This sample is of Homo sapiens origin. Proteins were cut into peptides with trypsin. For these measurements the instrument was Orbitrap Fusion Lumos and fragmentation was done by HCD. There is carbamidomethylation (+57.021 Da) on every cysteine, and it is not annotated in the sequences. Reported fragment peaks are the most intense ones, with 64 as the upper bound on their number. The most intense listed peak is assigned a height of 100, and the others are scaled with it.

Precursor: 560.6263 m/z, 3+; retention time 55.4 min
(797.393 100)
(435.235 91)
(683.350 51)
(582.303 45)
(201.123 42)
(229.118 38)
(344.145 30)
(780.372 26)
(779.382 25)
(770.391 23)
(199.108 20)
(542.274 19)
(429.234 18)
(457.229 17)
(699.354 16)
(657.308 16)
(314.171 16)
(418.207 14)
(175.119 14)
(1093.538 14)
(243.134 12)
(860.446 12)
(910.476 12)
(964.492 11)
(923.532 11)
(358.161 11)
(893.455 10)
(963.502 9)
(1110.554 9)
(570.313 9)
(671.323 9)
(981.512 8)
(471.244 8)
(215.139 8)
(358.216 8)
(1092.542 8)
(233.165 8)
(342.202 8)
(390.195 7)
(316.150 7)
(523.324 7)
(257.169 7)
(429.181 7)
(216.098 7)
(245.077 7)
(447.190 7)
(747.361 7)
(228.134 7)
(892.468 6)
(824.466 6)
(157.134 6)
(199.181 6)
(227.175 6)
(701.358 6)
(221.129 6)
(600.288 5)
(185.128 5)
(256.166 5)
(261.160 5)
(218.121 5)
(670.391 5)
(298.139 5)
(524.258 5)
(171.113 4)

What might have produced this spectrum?
VEDIIEAINTFPYR (secure, 99%)

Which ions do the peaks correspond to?
157.134 (int AI-28); 175.119 (y1); 185.128 (int AI); 199.181 (int II-28); 201.123 (a2); 215.139 (int IE-28); 216.098 (int NT); 218.121 (y3^2); 227.175 (int II); 228.134 (int IN); 229.118 (b2); 243.134 (int IE); 245.077 (int ED); 314.171 (int IEA); 316.150 (a3); 342.202 (int DII); 344.145 (b3); 358.161 (int EDI); 390.195 (y6-18^2); 418.207 (y3-17); 429.234 (a4); 435.235 (y3); 457.229 (b4); 471.244 (int EDII); 570.313 (b5); 582.303 (y4); 683.350 (y5); 699.354 (b6); 770.391 (b7); 779.382 (y6-18); 780.372 (y6-17); 797.393 (y6); 892.468 (y7-18); 893.455 (y7-17); 910.476 (y7); 963.502 (y8-18); 964.492 (y8-17); 981.512 (y8); 1092.542 (y9-18); 1093.538 (y9-17); 1110.554 (y9)

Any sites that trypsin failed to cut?
No site was missed.

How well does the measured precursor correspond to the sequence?
The error is +0.3 ppm, given a calculated m/z of 560.6262.

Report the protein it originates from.
Collagen alpha-1(XII) chain (COL12A1, Q99715), residues 500 to 513.